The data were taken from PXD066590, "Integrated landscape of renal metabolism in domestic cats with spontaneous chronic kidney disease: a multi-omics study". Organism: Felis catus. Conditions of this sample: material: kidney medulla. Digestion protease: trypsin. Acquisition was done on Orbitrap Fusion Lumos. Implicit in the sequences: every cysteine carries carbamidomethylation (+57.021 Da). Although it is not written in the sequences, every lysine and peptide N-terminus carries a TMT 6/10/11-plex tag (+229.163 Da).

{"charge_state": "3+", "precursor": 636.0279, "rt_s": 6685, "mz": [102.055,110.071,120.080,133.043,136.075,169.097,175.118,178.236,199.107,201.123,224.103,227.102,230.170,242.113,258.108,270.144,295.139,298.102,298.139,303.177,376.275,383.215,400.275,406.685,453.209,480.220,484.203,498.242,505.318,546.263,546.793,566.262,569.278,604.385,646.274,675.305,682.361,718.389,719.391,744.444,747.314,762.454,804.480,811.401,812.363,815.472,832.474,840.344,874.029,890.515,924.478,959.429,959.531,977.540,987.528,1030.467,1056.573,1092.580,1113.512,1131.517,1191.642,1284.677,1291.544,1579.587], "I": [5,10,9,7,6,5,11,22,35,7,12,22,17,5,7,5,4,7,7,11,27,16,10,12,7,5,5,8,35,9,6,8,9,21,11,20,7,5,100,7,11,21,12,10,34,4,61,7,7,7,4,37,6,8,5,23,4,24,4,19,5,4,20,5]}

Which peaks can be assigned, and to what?
376.275 y1+ +K, 505.318 y2+ +E, 604.385 y3+ +V, 762.454 y5+ +GT, 890.515 y7+ +GA, 977.540 y8+ +S, 400.275 b2+ +AV, 719.391 b5+ +FGD, 832.474 b6+ +L, 744.444 y5-H2O+, 959.531 y8-H2O+, 1284.677 b12-H2O+, 804.480 a6+, 224.103 int. PSG-H2O, 242.113 int. PSG, 102.055 immonium E, 120.080 immonium F, 230.170 intact tag

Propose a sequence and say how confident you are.
AVFGDLPSGAGTVEK
Confidence: 99%
Not ruled out: n/a